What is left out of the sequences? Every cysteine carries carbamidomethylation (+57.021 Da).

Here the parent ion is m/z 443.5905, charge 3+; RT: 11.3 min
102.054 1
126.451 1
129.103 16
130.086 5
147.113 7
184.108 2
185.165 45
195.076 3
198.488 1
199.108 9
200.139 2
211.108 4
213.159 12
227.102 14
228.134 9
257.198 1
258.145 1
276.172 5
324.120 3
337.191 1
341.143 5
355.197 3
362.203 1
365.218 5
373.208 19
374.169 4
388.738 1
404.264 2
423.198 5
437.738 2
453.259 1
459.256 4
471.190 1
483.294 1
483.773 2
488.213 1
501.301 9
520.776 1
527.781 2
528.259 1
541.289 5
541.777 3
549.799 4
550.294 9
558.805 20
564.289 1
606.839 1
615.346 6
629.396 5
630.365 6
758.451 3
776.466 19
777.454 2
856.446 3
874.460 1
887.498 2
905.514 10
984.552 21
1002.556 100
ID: VLNPEFKKPEK [99%]
Mods: none
Chemical formula: C62H101N15O17
Theoretical neutral mass: 1327.7500 Da
Mass error: -0.2 ppm
Intensity explained: 87%
Bonds covered: 9 of 10
Source protein: asparagine--tRNA ligase (SMACR_02218, A0A8S8ZUV0)
Protein's organism: Sordaria macrospora
Precursor neutral mass: 1327.750 Da
Ions assigned:
147.113	y1
373.208	y3
501.301	y4
629.396	y5
776.466	y6
388.738	y6++
905.514	y7
453.259	y7++
1002.556	y8
558.805	y9++
615.346	y10++
213.159	b2
129.103	y1-H2O
130.086	y1-NH3
258.145	y2-H2O
355.197	y3-H2O
483.294	y4-H2O
758.451	y6-H2O
887.498	y7-H2O
984.552	y8-H2O
549.799	y9-H2O++
550.294	y9-NH3++
606.839	y10-NH3++
185.165	a2
199.108	int PE-CO
200.139	int LN-CO
227.102	int PE
228.134	int LN
257.198	int KK
276.172	int FK
341.143	int NPE
374.169	int PEF
404.264	int FKK
488.213	int NPEF
630.365	int PEFKK
102.054	E immonium

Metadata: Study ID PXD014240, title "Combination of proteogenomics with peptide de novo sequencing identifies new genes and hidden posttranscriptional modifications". The sample analysed here came from Sordaria macrospora. Recorded for this sample: strain: R19027 (wild type); genotype: wild type; genome: PRJNA391581; material: mycelium; time: 7 days; medium: BMM liquid medium; method: trypsin digestion, pH 8. The proteins had been digested by trypsin.